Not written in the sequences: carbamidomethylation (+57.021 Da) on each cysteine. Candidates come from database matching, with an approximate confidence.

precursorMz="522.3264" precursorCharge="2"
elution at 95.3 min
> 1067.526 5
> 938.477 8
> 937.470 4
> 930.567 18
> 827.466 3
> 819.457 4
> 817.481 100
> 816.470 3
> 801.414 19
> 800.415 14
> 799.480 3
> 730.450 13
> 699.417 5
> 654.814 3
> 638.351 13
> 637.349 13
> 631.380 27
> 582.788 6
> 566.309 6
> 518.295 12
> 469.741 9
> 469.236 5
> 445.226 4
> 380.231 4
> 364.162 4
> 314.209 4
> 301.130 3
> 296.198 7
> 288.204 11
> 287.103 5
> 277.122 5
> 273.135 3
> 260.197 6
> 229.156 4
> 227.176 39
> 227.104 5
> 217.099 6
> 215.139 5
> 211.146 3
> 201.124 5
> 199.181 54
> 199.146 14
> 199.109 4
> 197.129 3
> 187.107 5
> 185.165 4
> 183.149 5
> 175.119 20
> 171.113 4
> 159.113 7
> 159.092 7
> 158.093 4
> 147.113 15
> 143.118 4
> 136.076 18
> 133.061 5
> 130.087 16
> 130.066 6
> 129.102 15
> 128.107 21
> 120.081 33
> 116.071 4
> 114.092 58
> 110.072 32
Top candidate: ILSVLTELR - 99%
Modified residues: none; Chemical formula: C47H86N12O14; Monoisotopic mass: 1042.6386 Da; Error: -0.4 ppm; Intensity explained: 43%; Backbone bonds with an ion: 7 of 8; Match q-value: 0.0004; Measured neutral mass: 1042.638 Da; Order taken from the database: T6-E7
Peak assignments:
- 158.093: y1-NH3
- 159.113: int SV-CO
- 175.119: y1
- 187.107: int SV
- 197.129: int LT-H2O
- 199.181: a2
- 201.124: int LS
- 215.139: int LT
- 227.176: b2
- 288.204: y2
- 296.198: b3-H2O
- 314.209: b3
- 518.295: y4
- 631.380: y5
- 730.450: y6
- 817.481: y7
- 930.567: y8

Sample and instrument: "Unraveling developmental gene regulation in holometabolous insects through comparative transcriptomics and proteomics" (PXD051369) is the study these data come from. The biological source of the sample is Bombyx mori. Experimental condition: material: whole animal; time: pupa, day 3 post-pupation; stage: pupa. Protease: trypsin. Fragmentation: HCD; instrument: Orbitrap Exploris 480.